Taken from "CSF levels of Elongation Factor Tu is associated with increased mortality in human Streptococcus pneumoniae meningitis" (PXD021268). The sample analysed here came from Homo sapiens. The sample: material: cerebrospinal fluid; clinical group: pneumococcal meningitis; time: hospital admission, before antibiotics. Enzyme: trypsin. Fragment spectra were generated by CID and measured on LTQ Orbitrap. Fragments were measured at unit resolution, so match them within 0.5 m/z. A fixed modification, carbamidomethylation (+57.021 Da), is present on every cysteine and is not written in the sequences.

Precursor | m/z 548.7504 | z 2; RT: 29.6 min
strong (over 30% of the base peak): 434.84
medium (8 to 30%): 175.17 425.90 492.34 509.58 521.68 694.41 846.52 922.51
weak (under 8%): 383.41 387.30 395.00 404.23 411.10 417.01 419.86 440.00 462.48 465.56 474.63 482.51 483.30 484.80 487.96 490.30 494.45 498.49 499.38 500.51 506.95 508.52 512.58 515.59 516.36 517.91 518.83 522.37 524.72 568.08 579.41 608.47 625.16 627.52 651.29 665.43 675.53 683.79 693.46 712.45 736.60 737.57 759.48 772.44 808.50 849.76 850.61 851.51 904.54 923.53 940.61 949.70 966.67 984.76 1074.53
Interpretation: IDSLLENDR, carrying a sodium ion in place of a proton (+21.982 Da) at an undetermined site, probability 0.90
Precursor neutral mass: 1095.486 Da
Fragment ions:
| m/z | ion |
|---|---|
| 175.17 | y1 |
| 404.23 | y3 |
| 759.48 | y6 |
| 846.52 | y7 |
| 492.34 | y8 2+ |
| 693.46 | b6 |
| 922.51 | b8 |
| 387.30 | y3-NH3 |
| 904.54 | b8-H2O |
| 665.43 | a6 |
| 923.53 | b8 isotope |